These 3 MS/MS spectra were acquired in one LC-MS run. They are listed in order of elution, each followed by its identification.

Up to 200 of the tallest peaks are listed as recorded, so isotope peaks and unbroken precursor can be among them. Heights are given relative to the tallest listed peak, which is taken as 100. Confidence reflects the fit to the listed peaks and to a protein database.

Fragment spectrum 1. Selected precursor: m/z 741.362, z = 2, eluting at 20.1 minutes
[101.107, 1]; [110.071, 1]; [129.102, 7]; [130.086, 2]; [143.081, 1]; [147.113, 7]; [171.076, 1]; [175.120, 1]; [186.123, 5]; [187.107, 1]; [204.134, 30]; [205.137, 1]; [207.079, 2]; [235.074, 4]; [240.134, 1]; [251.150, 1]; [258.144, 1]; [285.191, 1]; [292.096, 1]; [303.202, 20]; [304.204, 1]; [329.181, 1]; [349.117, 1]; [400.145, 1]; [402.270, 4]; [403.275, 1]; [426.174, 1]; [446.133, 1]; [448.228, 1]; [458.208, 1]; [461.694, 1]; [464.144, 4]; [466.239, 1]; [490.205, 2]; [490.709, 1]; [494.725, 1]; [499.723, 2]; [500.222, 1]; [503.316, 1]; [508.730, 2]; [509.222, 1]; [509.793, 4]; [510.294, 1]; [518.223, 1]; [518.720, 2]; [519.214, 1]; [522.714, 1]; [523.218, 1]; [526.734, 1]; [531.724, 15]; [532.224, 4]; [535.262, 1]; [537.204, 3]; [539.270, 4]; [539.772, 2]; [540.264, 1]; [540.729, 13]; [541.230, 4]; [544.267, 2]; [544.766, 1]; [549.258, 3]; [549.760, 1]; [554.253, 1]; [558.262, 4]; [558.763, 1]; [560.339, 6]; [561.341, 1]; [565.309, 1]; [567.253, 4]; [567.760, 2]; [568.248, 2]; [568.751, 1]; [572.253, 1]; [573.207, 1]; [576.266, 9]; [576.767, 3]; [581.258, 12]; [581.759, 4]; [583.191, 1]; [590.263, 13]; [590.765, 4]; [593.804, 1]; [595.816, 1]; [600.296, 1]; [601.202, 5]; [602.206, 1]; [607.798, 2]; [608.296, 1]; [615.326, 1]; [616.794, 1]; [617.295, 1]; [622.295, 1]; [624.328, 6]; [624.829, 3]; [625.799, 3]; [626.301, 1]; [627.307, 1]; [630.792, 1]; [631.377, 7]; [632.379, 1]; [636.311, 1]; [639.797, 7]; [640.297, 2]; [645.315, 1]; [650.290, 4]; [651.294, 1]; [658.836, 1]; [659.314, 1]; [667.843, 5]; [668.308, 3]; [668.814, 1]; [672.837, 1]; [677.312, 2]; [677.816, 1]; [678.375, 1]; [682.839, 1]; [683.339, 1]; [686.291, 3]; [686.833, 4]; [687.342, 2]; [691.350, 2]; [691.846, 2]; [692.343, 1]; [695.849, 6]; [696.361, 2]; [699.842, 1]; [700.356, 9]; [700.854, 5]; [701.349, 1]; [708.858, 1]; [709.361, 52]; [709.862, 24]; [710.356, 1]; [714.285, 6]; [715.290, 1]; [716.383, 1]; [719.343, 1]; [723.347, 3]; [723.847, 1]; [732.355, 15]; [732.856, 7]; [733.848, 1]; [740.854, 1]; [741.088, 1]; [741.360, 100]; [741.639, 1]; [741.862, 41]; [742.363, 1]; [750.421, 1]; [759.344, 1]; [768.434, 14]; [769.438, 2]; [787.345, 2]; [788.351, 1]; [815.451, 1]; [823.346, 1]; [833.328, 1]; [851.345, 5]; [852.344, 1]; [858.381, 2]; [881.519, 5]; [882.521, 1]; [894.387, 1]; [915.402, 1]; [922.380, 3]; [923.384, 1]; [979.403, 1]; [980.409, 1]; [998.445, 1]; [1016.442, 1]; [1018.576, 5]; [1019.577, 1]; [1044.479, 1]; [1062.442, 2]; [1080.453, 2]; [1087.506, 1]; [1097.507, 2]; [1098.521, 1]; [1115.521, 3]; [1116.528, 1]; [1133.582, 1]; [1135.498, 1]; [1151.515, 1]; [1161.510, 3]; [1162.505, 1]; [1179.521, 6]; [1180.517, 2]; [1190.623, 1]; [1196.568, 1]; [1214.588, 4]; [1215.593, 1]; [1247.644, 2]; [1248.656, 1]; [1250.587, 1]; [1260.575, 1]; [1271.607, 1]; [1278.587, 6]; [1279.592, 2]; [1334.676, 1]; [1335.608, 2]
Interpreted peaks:
147.113  y1 +K
204.134  y2 +G
303.202  y3 +V
402.270  y4 +V
503.316  y5 +T
560.339  y6 +G
631.377  y7 +A
768.434  y8 +H
881.519  y9 +I
1018.576  y10 +H
509.793  y10++
1190.623  y12 +GD
595.816  y12++
1247.644  y13 +G
624.328  y13++
1334.676  y14 +S
667.843  y14++
235.074  b2 +M(ox)S
292.096  b3 +G
349.117  b4 +G
464.144  b5 +D
601.202  b6 +H
714.285  b7 +I
851.345  b8 +H
426.174  b8++
922.380  b9 +A
461.694  b9++
979.403  b10 +G
490.205  b10++
1080.453  b11 +T
540.729  b11++
1179.521  b12 +V
590.263  b12++
1278.587  b13 +V
639.797  b13++
1335.608  b14 +G
668.308  b14++
129.102  y1-H2O
130.086  y1-NH3
186.123  y2-H2O
187.107  y2-NH3
285.191  y3-H2O
750.421  y8-H2O
615.326  y13-H2O++
658.836  y14-H2O++
171.076  b2-CH4SO
400.145  b5-CH4SO
446.133  b5-H2O
537.204  b6-CH4SO
583.191  b6-H2O
650.290  b7-CH4SO
787.345  b8-CH4SO
833.328  b8-H2O
858.381  b9-CH4SO
915.402  b10-CH4SO
1062.442  b11-H2O
531.724  b11-H2O++
1115.521  b12-CH4SO
1161.510  b12-H2O
581.258  b12-H2O++
1214.588  b13-CH4SO
1260.575  b13-H2O
630.792  b13-H2O++
1271.607  b14-CH4SO
207.079  a2
573.207  a6
686.291  a7
823.346  a8
894.387  a9
1250.587  a13
709.361  prec-CH4SO++
732.355  prec-H2O++
741.360  prec++
240.134  int. GTV-H2O
251.150  int. HI
258.144  int. GTV
329.181  int. AGTV
101.107  K immonium
110.071  H immonium
205.137  y2 13C
304.204  y3 13C
403.275  y4 13C
490.709  b10++ 13C
510.294  y10++ 13C
532.224  b11-H2O++ 13C
541.230  b11++ 13C
561.341  y6 13C
581.759  b12-H2O++ 13C
590.765  b12++ 13C
602.206  b6 13C
624.829  y13++ 13C
632.379  y7 13C
640.297  b13++ 13C
651.294  b7-CH4SO 13C
668.814  b14++ 13C
709.862  prec-CH4SO++ 13C
715.290  b7 13C
732.856  prec-H2O++ 13C
741.862  prec++ 13C
742.363  prec++ 13C2
769.438  y8 13C
788.351  b8-CH4SO 13C
852.344  b8 13C
882.521  y9 13C
923.384  b9 13C
980.409  b10 13C
1019.577  y10 13C
1116.528  b12-CH4SO 13C
1162.505  b12-H2O 13C
1180.517  b12 13C
1215.593  b13-CH4SO 13C
1248.656  y13 13C
1279.592  b13 13C
Interpretation: M(ox)SGGDHIHAGTVVGK
Probability correct: 0.99
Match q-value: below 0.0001 | Organism: Marchantia polymorpha | Precursor neutral mass: 1480.709 Da | Residues the ladder does not order: none

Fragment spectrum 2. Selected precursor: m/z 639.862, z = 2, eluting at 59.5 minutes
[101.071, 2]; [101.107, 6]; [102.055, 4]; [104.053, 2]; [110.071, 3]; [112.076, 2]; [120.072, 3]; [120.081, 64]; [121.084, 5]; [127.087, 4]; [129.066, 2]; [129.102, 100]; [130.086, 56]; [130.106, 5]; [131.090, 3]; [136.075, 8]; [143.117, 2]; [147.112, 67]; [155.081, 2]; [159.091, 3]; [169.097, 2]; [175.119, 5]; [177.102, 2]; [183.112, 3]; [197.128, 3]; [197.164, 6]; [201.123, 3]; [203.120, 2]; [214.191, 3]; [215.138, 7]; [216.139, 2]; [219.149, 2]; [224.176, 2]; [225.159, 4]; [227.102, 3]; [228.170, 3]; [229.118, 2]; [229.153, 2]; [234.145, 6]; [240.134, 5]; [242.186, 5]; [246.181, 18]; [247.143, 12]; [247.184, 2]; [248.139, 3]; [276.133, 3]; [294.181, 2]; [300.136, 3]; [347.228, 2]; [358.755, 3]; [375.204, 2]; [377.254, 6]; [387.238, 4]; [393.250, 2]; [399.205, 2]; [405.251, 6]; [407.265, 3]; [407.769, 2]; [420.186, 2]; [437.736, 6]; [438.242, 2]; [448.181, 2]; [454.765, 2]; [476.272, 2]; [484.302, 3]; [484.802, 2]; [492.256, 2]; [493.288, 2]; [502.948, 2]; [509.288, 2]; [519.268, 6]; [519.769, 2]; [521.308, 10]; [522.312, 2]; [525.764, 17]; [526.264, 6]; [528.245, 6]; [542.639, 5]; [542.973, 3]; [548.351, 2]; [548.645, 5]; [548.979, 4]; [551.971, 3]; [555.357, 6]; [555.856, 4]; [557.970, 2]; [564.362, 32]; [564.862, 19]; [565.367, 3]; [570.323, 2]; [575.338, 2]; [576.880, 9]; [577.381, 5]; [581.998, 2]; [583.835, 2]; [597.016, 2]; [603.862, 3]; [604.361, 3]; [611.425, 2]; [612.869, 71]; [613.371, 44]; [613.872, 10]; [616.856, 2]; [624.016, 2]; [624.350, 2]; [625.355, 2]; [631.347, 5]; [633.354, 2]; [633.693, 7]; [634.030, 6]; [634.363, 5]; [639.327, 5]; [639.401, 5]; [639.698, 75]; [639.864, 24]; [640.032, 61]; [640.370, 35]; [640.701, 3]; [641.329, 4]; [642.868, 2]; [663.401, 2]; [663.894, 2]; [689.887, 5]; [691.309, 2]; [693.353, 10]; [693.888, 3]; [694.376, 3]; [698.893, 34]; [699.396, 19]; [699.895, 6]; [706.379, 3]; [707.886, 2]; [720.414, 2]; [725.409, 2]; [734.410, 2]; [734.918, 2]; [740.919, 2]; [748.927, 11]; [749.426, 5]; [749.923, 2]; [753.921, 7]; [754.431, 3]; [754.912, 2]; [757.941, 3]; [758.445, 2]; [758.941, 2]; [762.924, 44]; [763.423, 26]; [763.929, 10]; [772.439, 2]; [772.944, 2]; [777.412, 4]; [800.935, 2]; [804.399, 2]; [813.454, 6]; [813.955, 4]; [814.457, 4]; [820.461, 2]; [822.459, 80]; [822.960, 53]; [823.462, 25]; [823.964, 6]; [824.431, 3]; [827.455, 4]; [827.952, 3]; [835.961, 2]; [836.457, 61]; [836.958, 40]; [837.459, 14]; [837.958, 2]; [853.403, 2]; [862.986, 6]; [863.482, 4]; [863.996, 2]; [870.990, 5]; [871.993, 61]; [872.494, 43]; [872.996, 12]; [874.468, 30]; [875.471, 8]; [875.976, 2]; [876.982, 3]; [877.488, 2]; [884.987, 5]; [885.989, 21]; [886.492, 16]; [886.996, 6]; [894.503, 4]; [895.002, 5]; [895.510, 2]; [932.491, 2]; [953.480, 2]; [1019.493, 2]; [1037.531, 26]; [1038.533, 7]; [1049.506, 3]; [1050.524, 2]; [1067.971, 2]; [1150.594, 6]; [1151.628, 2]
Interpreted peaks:
147.112  y1 +K
234.145  y2 +S
347.228  y3 +L
476.272  y4 +E
575.338  y5 +V
706.379  y6 +M
777.412  y7 +A
874.468  y8 +P
437.736  y8++
1037.531  y9 +Y
519.268  y9++
242.186  b2 +KI
405.251  b3 +Y
932.491  b8
129.102  y1-H2O
130.086  y1-NH3
224.176  b2-H2O
225.159  b2-NH3
387.238  b3-H2O
101.107  a1
214.191  a2
377.254  a3
631.347  prec-NH3++
300.136  int. PAM
399.205  int. PAMV
528.245  int. PAMVE
641.329  int. PAMVEL
102.055  E immonium
104.053  M immonium
136.075  Y immonium
130.106  y1-H2O 13C
131.090  y1-NH3 13C
519.769  y9++ 13C
875.471  y8 13C
1038.533  y9 13C
Interpretation: KIYPAMVELSK
Probability correct: 0.99
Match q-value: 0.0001 | Precursor neutral mass: 1277.709 Da | Residues the ladder does not order: K1-I2

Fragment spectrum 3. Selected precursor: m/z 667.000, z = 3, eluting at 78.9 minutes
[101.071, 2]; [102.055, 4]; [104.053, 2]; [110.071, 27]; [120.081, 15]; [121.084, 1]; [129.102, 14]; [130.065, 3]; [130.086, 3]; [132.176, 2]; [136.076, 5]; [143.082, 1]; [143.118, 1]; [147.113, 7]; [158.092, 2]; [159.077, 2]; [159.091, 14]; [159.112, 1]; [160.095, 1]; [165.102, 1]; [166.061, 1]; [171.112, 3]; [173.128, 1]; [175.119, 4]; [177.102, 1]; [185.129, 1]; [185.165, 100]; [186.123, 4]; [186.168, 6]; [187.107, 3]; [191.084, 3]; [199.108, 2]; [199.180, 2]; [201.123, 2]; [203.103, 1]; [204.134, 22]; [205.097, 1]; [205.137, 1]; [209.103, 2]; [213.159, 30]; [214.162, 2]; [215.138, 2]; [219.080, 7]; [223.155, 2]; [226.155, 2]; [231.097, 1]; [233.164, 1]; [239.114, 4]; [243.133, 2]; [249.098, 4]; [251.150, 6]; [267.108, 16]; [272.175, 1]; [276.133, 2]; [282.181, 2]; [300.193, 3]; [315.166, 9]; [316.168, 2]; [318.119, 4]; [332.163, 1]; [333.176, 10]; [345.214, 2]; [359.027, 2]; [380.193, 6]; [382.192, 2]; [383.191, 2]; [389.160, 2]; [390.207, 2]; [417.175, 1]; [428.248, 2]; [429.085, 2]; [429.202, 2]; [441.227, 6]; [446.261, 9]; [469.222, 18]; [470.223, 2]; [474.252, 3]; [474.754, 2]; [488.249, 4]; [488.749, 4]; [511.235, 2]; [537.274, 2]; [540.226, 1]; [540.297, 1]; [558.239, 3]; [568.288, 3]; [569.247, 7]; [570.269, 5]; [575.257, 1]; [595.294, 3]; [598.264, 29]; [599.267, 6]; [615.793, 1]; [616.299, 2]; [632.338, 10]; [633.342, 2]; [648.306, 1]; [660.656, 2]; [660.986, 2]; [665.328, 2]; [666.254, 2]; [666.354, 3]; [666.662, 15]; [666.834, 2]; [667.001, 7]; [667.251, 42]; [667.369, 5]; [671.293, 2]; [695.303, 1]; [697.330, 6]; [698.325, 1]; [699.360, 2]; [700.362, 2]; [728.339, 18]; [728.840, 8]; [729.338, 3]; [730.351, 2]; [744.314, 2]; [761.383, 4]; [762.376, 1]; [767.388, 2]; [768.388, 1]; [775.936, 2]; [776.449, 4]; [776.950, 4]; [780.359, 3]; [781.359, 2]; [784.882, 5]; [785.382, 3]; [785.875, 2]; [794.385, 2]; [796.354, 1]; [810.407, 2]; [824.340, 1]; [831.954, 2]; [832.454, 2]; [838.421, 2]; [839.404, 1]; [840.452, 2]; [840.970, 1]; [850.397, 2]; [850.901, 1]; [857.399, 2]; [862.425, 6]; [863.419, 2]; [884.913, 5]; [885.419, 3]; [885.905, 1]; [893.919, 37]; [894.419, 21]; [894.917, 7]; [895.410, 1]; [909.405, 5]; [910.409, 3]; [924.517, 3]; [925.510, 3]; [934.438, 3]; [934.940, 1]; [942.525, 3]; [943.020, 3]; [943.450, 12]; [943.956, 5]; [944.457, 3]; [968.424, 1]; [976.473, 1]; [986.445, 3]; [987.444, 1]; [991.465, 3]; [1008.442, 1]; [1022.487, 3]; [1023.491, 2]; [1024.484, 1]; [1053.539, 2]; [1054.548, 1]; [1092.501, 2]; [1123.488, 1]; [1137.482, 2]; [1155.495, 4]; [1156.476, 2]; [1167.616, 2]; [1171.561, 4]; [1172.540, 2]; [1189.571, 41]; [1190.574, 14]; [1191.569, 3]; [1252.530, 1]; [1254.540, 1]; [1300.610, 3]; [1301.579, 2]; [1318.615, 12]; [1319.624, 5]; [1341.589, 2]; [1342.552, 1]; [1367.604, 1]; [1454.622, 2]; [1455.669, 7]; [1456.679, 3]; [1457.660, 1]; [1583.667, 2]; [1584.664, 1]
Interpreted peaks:
147.113  y1 +K
204.134  y2 +G
333.176  y3 +E
446.261  y4 +L
632.338  y5 +W
761.383  y6 +E
862.425  y7 +T
991.465  y8 +E
1189.571  y10 +PT
595.294  y10++
1318.615  y11 +E
1455.669  y12 +H
728.339  y12++
784.882  y13++ +I
850.397  y14++ +M
893.919  y15++ +S
943.450  y16++ +V
213.159  b2 +IV
300.193  b3 +S
129.102  y1-H2O
130.086  y1-NH3
186.123  y2-H2O
187.107  y2-NH3
315.166  y3-H2O
428.248  y4-H2O
1171.561  y10-H2O
1172.540  y10-NH3
1300.610  y11-H2O
1301.579  y11-NH3
884.913  y15-H2O++
934.438  y16-H2O++
282.181  b3-H2O
185.165  a2
667.001  prec+++
171.112  int. PT-CO
191.084  int. SM-CO
199.108  int. PT
203.103  int. TE-CO
215.138  int. LE-CO
219.080  int. SM
223.155  int. IH-CO
231.097  int. TE
239.114  int. HE-CO
243.133  int. LE
249.098  int. HE-H2O
251.150  int. IH
267.108  int. HE
332.163  int. SMI
380.193  int. IHE
382.192  int. MIH
417.175  int. TEW
469.222  int. SMIH
511.235  int. MIHE
558.239  int. PTETE
744.314  int. PTETEW
102.055  E immonium
104.053  M immonium
110.071  H immonium
159.091  W immonium
160.095  W immonium 13C
186.168  a2 13C
205.137  y2 13C
214.162  b2 13C
316.168  y3-H2O 13C
470.223  int. SMIH 13C
633.342  y5 13C
728.840  y12++ 13C
729.338  y12++ 13C2
785.382  y13++ 13C
850.901  y14++ 13C
885.419  y15-H2O++ 13C
894.419  y15++ 13C
894.917  y15++ 13C2
934.940  y16-H2O++ 13C
943.956  y16++ 13C
944.457  y16++ 13C2
1190.574  y10 13C
1191.569  y10 13C2
1319.624  y11 13C
1456.679  y12 13C
Interpretation: IVSMIHEPTETEWLEGK
Probability correct: 0.99
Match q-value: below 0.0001 | Precursor neutral mass: 1997.978 Da | Residues the ladder does not order: P8-T9

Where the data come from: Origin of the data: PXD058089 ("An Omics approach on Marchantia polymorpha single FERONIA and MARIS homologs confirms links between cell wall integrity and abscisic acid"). The sample was taken from Marchantia polymorpha. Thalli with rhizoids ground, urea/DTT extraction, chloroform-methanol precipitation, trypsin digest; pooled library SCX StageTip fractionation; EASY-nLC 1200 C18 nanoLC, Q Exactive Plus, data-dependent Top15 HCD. Sample conditions: run type: fraction series; material: thallus with rhizoids; pooled conditions: Tak-1, Tak-2, Mpfer-1, Mpmri-1; extract: strong cation exchange fractionation; fraction: SCX fraction 8. enzyme=trypsin. MS2 spectra: HCD, acquired on Q Exactive Plus.